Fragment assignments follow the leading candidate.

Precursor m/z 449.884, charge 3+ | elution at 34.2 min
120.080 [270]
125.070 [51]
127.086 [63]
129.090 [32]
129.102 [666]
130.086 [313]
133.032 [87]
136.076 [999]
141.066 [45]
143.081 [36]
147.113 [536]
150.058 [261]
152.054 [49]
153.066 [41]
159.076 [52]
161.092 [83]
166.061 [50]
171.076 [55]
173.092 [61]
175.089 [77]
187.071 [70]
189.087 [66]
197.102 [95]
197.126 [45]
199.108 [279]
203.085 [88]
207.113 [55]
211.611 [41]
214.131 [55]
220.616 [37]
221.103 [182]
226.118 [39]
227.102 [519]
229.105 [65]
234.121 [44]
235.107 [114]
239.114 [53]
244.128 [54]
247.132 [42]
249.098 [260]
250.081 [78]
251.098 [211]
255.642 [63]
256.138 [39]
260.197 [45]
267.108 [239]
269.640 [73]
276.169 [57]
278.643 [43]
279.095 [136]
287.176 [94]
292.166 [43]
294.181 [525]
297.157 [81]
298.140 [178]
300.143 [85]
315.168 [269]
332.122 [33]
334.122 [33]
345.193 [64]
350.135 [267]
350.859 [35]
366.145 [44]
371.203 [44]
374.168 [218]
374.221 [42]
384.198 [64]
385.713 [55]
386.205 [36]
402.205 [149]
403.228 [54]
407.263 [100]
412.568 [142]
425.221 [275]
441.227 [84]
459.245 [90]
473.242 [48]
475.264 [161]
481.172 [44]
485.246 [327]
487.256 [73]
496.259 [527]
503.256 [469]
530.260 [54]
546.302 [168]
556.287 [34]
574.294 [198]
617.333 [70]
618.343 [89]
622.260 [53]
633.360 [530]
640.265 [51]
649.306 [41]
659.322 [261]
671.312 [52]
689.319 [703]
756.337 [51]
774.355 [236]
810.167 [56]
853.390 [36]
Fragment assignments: y1 +K 147.113; y2 +F 294.181; y3 +M 425.221; y4 +A 496.259; y5 +Y 659.322; y6 +D 774.355; b2 +GR 214.131; b4 +TS 402.205; b5 +T 503.256; b6 +A 574.294; b7 +D 689.319; y1-H2O 129.102; y1-NH3 130.086; y2-H2O 276.169; y6-H2O 756.337; b2-NH3 197.102; b4-H2O 384.198; b5-H2O 485.246; b6-H2O 556.287; b6-H2O^2+ 278.643; b7-H2O 671.312; a5 475.264; a6 546.302; internal AD-CO 159.076; internal TS-CO 161.092; internal TS-H2O 171.076; internal TA 173.092; internal AM-CO 175.089; internal AD 187.071; internal TS 189.087; internal AM 203.085; internal YA-CO 207.113; internal YA 235.107; internal ADY 350.135; internal DYAM 481.172; imm(F) 120.080; imm(Y) 136.076
Top candidate: GRTSTADYAMFK (99%)
Mods: none
Intensity explained: 57%
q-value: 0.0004
Protein match: Fibrinogen gamma chain (FGG, P02679)
Taxon: Homo sapiens
Peptide ends: one end was not made by the enzyme

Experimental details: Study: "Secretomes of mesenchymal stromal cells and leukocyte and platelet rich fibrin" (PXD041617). Source organism: Homo sapiens. The sample: material: L-PRF conditioned medium; extract: conditioned medium, 3 kDa ultrafiltration. Digestion protease: trypsin. Note that the data were acquired on LTQ Orbitrap Elite with HCD fragmentation.